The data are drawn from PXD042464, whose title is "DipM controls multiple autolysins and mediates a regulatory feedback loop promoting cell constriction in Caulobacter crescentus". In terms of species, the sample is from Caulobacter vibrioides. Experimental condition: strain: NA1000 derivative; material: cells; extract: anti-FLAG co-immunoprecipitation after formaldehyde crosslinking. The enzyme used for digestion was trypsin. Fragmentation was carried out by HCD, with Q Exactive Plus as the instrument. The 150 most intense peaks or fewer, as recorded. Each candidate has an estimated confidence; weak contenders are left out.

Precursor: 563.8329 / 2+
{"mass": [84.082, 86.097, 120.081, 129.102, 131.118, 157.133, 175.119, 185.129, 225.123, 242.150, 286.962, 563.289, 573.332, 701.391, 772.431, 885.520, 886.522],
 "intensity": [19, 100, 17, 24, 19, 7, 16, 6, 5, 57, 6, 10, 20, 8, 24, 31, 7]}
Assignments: 175.119 -> y1 +R; 573.332 -> y5; 701.391 -> y6 +Q; 772.431 -> y7 +A; 885.520 -> y8 +L; 242.150 -> b2 +LQ; 225.123 -> b2-NH3; 157.133 -> int LA-CO; 185.129 -> int LA; 86.097 -> imm. L/I; 886.522 -> y8 isotope
Peptide call: LQLAQPTVTR - 0.99
Formula: C49H87N15O15
Calculated mass: 1125.6506 Da
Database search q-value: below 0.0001
Protein: MarR-family HTH transcriptional regulator / N-acyltransferase (CCNA_03989, A0A0H3J4B5)
Residues: 66-75
Organism: Caulobacter vibrioides
Neutral mass: 1125.651 Da
Residues the ladder does not order: L1-Q2, P6-T9